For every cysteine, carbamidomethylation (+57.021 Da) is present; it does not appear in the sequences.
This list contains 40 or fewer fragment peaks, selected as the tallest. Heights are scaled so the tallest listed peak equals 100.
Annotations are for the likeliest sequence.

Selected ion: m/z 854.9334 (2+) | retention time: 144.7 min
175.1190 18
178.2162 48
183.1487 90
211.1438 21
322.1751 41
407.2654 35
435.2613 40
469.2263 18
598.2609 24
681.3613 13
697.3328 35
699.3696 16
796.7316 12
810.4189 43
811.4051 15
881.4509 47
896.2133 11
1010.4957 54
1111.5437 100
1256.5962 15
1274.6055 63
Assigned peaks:
* 175.1190 = y1
* 469.2263 = y3
* 598.2609 = y4
* 697.3328 = y5
* 810.4189 = y6
* 881.4509 = y7
* 1010.4957 = y8
* 1111.5437 = y9
* 1274.6055 = y10
* 322.1751 = b3
* 435.2613 = b4
* 699.3696 = b6
* 1256.5962 = y10-H2O
* 681.3613 = b6-H2O
* 407.2654 = a4
* 183.1487 = LP-CO internal
* 211.1438 = LP internal
Candidate: [-17.0265]-QLPIYTEAIVEMYR
Est. probability: 0.99
Elemental formula: C79H121N17O23S
Theoretical neutral mass: 1707.8542 Da
Error: -1.1 ppm
Matched intensity: 89%
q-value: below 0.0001
Taxon: Homo sapiens

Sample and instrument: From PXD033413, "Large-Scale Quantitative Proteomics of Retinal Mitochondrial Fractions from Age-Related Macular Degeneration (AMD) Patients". Origin (species): Homo sapiens. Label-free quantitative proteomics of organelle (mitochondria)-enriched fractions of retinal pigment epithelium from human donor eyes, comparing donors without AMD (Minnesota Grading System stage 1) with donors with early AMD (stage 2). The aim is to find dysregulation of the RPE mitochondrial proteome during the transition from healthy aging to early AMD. Recorded for this sample: material: retinal pigment epithelium, organelle-enriched fraction; clinical group: early AMD (Minnesota Grading System stage 2). The proteins were cleaved with trypsin. Instrument for these spectra: Orbitrap Fusion Lumos.